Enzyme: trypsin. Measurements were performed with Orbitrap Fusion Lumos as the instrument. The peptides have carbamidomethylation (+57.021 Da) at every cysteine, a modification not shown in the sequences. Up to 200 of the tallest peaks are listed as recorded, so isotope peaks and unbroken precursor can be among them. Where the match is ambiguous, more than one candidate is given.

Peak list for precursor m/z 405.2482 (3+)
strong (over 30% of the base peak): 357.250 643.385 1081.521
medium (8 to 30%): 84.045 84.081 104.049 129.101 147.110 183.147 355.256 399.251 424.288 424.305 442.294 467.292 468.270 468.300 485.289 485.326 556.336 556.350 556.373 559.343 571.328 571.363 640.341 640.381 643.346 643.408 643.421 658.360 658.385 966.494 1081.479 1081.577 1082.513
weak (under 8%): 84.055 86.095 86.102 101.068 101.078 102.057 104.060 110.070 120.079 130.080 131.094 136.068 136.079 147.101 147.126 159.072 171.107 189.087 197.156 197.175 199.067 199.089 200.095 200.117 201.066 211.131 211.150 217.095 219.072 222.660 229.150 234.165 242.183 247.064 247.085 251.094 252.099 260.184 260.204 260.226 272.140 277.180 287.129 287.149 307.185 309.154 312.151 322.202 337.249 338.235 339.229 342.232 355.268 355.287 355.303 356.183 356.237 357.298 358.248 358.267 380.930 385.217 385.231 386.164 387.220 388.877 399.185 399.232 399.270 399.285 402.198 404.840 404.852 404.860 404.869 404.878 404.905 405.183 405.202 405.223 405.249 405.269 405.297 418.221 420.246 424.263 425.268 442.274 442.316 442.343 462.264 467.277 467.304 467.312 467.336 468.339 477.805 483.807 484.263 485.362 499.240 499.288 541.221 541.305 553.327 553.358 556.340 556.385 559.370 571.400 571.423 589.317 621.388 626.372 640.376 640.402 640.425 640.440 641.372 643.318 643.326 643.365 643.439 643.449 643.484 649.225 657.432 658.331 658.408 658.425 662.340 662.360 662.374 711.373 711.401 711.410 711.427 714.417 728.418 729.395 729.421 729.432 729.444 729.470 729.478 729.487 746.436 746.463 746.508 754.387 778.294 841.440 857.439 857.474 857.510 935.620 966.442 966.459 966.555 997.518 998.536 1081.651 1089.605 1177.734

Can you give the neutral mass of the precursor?
It is 1212.723 Da, since (m/z − 1.00728) × 3 gives that value.

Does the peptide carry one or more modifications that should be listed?
No modifications to list.

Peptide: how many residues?
11 residues in total.

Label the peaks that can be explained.
147.110 (y1), 260.204 (y2), 357.250 (y3), 485.326 (y4), 556.350 (y5), 643.385 (y6), 322.202 (y6++), 242.183 (b2), 355.268 (b3), 442.294 (b4), 571.328 (b5), 658.385 (b6), 729.421 (b7), 857.474 (b8), 129.101 (y1-H2O), 467.304 (y4-H2O), 468.270 (y4-NH3), 626.372 (y6-NH3), 754.387 (y7-H2O), 841.440 (y8-H2O), 337.249 (b3-H2O), 338.235 (b3-NH3), 424.288 (b4-H2O), 553.327 (b5-H2O), 277.180 (b5-H2O++), 640.376 (b6-H2O), 711.410 (b7-H2O), 420.246 (b8-H2O++), 399.251 (p-H2O+++), 405.249 (p+++), 84.045 (Imm-E-H2O), 84.081 (Imm-K-NH3), 86.095 (Imm-L/I), 102.057 (Imm-E), 358.248 (y3 isotope)

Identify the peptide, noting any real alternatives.
KLLSESAQPLK
Estimated probability: 99%
Next best: -

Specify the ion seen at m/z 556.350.
m/z 556.350: y5, the last 5 residues (AQPLK), charge 1+.

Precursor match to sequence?
+12.3 ppm, based on a calculated m/z of 405.2432.